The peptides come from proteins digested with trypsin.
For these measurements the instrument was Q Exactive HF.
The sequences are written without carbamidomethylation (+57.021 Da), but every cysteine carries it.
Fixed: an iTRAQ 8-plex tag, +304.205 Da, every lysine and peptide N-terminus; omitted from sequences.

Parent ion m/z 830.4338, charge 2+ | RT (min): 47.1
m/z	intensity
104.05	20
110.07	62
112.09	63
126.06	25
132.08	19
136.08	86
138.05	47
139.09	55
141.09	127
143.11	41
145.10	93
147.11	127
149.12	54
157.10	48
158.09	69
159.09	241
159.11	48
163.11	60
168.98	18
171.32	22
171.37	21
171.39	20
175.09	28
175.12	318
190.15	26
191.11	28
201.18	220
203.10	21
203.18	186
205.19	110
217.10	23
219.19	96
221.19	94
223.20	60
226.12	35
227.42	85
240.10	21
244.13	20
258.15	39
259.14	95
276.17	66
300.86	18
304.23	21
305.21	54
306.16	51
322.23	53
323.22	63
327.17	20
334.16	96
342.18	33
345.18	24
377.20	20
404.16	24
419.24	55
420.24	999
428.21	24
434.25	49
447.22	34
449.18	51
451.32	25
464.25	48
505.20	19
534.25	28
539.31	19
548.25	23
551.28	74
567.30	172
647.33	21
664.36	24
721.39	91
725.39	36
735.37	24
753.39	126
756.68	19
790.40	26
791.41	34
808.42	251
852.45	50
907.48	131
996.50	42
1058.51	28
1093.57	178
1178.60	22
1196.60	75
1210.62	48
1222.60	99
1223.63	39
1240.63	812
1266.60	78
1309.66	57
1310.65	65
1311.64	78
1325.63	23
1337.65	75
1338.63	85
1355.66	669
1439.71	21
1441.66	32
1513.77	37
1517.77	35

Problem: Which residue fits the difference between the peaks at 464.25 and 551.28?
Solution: A difference of 87.03 is observed; it matches serine (S), residue mass 87.03.

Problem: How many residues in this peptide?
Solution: Peptide length = 12 residues.

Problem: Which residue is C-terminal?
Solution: Arginine (R).

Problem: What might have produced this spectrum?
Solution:
* N(+0.98)FWVSGLSSTTR (confident)

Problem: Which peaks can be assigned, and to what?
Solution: {"112.09": "immonium R-NH3", "158.09": "y1-NH3", "159.09": "immonium W", "175.12": "y1", "203.10": "internal TT", "226.12": "internal VSG-H2O", "244.13": "internal VSG", "259.14": "y2-NH3", "276.17": "y2", "305.21": "cleaved tag", "306.16": "internal FW-CO", "334.16": "internal FW", "345.18": "internal SGLS", "420.24": "b1", "447.22": "y4-NH3", "464.25": "y4", "534.25": "y5-NH3", "539.31": "a2", "551.28": "y5", "567.30": "b2", "647.33": "y6-NH3", "664.36": "y6", "721.39": "y7", "725.39": "a3", "735.37": "b3-H2O", "753.39": "b3", "790.40": "y8-H2O", "808.42": "y8", "852.45": "b4", "907.48": "y9", "996.50": "b6", "1093.57": "y10", "1178.60": "b8-H2O", "1222.60": "y11-H2O", "1223.63": "y11-NH3", "1240.63": "y11"}

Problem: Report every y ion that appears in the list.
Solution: y1, y2, y4, y5, y6, y7, y8, y9, y10 and y11.